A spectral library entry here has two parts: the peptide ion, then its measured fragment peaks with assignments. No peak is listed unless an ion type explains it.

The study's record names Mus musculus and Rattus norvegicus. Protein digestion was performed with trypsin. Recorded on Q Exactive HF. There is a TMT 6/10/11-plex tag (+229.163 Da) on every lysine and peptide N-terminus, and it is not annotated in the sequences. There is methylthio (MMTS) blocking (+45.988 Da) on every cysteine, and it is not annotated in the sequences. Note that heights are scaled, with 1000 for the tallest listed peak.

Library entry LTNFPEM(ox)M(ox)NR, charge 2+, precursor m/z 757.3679
1107.48(32) y9-CH4SO
1006.44(14) y8-CH4SO
931.51(56) b6
748.36(17) precursor-H2O^2+
725.37(1000) precursor-CH4SO^2+
705.41(98) b4
677.41(97) a4
558.34(112) b3
530.35(44) a3
519.23(34) y4-CH4SO
444.30(52) b2
372.20(13) y3-CH4SO
343.25(90) b1
315.26(76) a1
289.16(36) y2
272.13(33) y2-NH3
230.17(335) cleaved tag
175.12(85) y1
158.09(33) y1-NH3
120.08(45) immonium F
112.09(12) immonium R-NH3
P(correct): 0.99

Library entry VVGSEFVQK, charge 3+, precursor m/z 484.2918
947.54(44) b7
848.47(374) b6
820.47(96) a6
750.47(20) y4
701.40(864) b5
683.39(57) b5-H2O
673.40(187) a5
603.40(173) y3
572.36(217) b4
554.35(126) b4-H2O
544.36(142) a4
504.33(766) y2
487.30(269) y2-NH3
486.32(104) y2-H2O
428.30(187) b2
400.31(38) a2
376.27(552) y1
329.24(390) b1
301.24(245) a1
252.67(36) y2^2+
244.16(73) y2-NH3^2+
230.17(686) cleaved tag
228.13(20) internal VQ
120.08(1000) immonium F
P(correct): 0.99

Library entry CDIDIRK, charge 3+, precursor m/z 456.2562
835.38(14) b5
722.30(521) b4
628.43(32) y3-NH3
607.27(77) b3
579.28(11) a3
515.35(107) y2-NH3
494.19(510) b2
450.25(10) precursor-H2O^3+
437.29(246) y5^2+
380.74(110) y4^2+
379.17(82) b1
376.27(212) y1
351.17(34) a1
323.23(1000) y3^2+
314.72(14) y3-NH3^2+
270.19(52) internal IR
266.69(29) y2^2+
230.17(473) cleaved tag
P(correct): 0.99

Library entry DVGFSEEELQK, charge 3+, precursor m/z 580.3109
1122.51(315) b8
1094.52(32) a8
993.47(242) b7
864.43(394) b6
846.42(75) b6-H2O
836.43(75) a6
746.46(43) y4
735.38(326) b5
717.37(268) b5-H2O
707.39(62) a5
648.35(487) b4
620.36(241) a4
617.42(274) y3
504.33(1000) y2
501.28(584) b3
487.30(388) y2-NH3
486.32(98) y2-H2O
444.26(231) b2
416.27(175) a2
376.27(966) y1
346.12(62) internal SEE
345.19(647) b1
259.09(112) internal EE
244.16(92) y2-NH3^2+
241.08(212) internal EE-H2O
231.10(30) internal EE-CO
230.17(794) cleaved tag
217.08(103) internal SE
199.07(108) internal SE-H2O
189.09(78) internal SE-CO
120.08(343) immonium F
P(correct): 0.99

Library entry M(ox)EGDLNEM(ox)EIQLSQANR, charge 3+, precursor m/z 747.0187
1310.54(180) b9
1058.55(199) y9
1034.46(328) b7
929.51(294) y8
905.42(308) b6
841.42(331) b6-CH4SO
816.43(990) y7
799.40(221) y7-NH3
791.38(472) b5
727.38(62) b5-CH4SO
688.37(580) y6
678.29(743) b4
614.29(1000) b4-CH4SO
575.29(765) y5
506.24(118) b2
488.25(191) y4
442.25(158) b2-CH4SO
391.12(74) internal NEM(ox)
377.20(182) b1
360.20(173) y3
289.16(125) y2
277.08(324) internal EM(ox)
272.13(156) y2-NH3
259.07(237) internal EM(ox)-H2O
244.09(106) internal NE
242.15(182) internal IQ
230.17(856) cleaved tag
216.10(184) internal SQ
201.12(64) internal LS
183.11(59) internal LS-H2O
175.12(380) y1
158.09(122) y1-NH3
112.09(110) immonium R-NH3
P(correct): 0.99